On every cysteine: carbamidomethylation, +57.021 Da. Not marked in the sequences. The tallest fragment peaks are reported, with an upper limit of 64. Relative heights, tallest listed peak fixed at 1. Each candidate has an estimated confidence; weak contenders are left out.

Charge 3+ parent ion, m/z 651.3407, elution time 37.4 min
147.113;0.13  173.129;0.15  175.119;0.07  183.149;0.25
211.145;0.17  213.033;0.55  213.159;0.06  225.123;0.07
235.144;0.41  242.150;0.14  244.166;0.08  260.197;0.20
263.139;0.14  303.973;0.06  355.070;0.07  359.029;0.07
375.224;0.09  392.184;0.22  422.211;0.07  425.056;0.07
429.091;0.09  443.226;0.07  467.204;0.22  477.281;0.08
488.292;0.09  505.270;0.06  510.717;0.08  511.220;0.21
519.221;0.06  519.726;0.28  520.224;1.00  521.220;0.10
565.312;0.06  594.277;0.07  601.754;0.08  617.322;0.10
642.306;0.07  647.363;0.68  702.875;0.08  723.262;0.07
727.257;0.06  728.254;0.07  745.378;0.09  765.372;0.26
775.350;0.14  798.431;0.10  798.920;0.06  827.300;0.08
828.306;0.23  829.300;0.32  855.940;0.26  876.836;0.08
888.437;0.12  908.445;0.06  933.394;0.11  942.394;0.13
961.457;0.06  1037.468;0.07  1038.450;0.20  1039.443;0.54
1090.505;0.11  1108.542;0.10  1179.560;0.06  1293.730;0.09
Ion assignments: 147.11 -> y1 | 225.12 -> b2-NH3 | 242.15 -> b2 | 244.17 -> y2 | 477.28 -> y9-NH3 2+ | 647.36 -> y12 2+ | 702.88 -> y13-NH3 2+ | 798.43 -> y15 2+ | 855.94 -> y16 2+ | 1293.73 -> y12
Best match: LQDSSQPPETAAVVREPK
How sure: fairly confident
PTMs: none
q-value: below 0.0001
Species: Bos taurus
Residues whose order the peaks leave open: L1-Q2, S4-Q6, P7-E16

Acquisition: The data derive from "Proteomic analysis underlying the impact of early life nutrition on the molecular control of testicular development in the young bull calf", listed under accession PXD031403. The sample derives from Bos taurus. Experimental condition: material: testes parenchyma. Digested with trypsin. Setup: Q Exactive, HCD.